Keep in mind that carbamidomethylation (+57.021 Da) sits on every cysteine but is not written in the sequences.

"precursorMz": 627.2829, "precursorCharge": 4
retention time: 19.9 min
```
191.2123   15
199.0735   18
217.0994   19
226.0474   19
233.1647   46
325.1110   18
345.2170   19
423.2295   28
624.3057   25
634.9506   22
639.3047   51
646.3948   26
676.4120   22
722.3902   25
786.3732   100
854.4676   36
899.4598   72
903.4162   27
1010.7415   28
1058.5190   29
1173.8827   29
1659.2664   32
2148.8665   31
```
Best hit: DNTPGCTLEAQDFSALFSEFEK - 60%
Observed mass: 2505.102 Da
Matched peaks:
```
191.2123   15 "?"
199.0735   18 "?"
217.0994   19 "?"
226.0474   19 "?"
233.1647   46 "?"
325.1110   18 "?"
345.2170   19 "?"
423.2295   28 "y3"
624.3057   25 "?"
634.9506   22 "?"
639.3047   51 "y5"
646.3948   26 "?"
676.4120   22 "?"
722.3902   25 "?"
786.3732   100 "y6"
854.4676   36 "?"
899.4598   72 "y7"
903.4162   27 "?"
1010.7415   28 "?"
1058.5190   29 "?"
1173.8827   29 "?"
1659.2664   32 "?"
2148.8665   31 "?"
```

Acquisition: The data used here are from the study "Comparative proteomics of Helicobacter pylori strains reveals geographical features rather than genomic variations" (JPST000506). The sample: organism: Helicobacter pylori. Digested with trypsin.